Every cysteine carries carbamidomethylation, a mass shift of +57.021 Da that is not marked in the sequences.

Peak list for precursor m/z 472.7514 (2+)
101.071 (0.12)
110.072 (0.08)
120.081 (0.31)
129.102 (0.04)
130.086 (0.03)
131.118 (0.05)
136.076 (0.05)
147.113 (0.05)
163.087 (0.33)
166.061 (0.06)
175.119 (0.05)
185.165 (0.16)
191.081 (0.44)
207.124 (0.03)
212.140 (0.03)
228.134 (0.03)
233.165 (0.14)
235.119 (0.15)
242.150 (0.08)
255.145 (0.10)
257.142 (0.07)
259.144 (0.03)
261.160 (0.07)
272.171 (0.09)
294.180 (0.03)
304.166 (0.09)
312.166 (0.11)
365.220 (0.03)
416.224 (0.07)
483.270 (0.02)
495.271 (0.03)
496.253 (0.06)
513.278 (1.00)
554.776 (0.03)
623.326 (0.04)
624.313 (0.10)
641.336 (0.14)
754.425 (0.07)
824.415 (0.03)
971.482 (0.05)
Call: (carb)-FLQPGSPR (secure)
Error: +0.7 ppm
Intensity explained: 74%
Neutral mass: 943.488 Da
Residues whose order the peaks leave open: G5-S6
Peak identities:
| m/z | ion |
|---|---|
| 175.119 | y1 +R |
| 272.171 | y2 +P |
| 416.224 | y4 +GS |
| 513.278 | y5 +P |
| 257.142 | y5(2+) |
| 641.336 | y6 +Q |
| 754.425 | y7 +L |
| 191.081 | b1 +(carb)-F |
| 304.166 | b2 +L |
| 255.145 | y2-NH3 |
| 495.271 | y5-H2O |
| 496.253 | y5-NH3 |
| 623.326 | y6-H2O |
| 624.313 | y6-NH3 |
| 312.166 | y6-H2O(2+) |
| 163.087 | a1 |
| 242.150 | int. LQ |
| 101.071 | immonium Q |
| 120.081 | immonium F |

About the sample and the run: The sample analysed here came from Homo sapiens. Conditions of this sample: material: liver tissue; method: LC-MS/MS, Q Exactive HF. Protein digestion was performed with trypsin. Precursors were fragmented using HCD.